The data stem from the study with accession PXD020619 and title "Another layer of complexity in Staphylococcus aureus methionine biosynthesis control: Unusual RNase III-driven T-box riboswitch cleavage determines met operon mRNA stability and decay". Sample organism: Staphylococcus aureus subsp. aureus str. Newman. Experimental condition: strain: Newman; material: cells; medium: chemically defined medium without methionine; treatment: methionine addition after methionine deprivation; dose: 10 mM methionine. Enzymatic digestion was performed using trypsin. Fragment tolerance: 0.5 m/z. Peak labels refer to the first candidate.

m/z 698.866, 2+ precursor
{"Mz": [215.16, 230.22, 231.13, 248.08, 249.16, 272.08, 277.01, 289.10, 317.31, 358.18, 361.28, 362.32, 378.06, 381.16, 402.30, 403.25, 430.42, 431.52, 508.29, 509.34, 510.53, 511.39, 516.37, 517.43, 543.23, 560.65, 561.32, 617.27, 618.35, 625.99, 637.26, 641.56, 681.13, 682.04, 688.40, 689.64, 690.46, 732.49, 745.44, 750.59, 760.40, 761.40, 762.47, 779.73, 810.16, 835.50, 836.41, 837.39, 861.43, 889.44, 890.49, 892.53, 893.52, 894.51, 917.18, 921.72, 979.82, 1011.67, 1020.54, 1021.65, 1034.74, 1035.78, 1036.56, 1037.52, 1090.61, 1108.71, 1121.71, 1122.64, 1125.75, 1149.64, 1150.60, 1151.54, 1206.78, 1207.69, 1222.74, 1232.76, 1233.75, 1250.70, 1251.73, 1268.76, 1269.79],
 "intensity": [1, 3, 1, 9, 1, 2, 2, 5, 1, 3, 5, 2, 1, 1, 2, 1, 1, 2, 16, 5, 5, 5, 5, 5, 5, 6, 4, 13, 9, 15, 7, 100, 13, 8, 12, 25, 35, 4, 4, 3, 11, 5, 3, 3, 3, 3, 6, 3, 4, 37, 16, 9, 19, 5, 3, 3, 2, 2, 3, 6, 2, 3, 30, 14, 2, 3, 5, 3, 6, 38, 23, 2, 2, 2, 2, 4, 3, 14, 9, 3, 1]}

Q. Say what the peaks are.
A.
| m/z | ion |
|---|---|
| 248.08 | y2 +TK |
| 361.28 | y3 +I |
| 508.29 | y4 +F |
| 637.26 | y5 +E |
| 750.59 | y6 +I |
| 1125.75 | y9 +NFN |
| 641.56 | y10(2+) +R |
| 760.40 | b6 |
| 889.44 | b7 +E |
| 1036.56 | b8 +F |
| 1149.64 | b9 +I |
| 1250.70 | b10 +T |
| 625.99 | b10(2+) |
| 230.22 | y2-H2O |
| 1108.71 | y9-NH3 |
| 516.37 | b4-NH3 |
| 1232.76 | b10-H2O |
| 358.18 | a3 |
| 861.43 | a7 |
| 689.64 | p-H2O(2+) |
| 362.32 | y3 iso1 |
| 509.34 | y4 iso1 |
| 761.40 | b6 iso1 |
| 890.49 | b7 iso1 |
| 1037.52 | b8 iso1 |
| 1150.60 | b9 iso1 |
| 1251.73 | b10 iso1 |

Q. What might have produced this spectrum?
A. DRNFNIEFITK
Confidence: very strong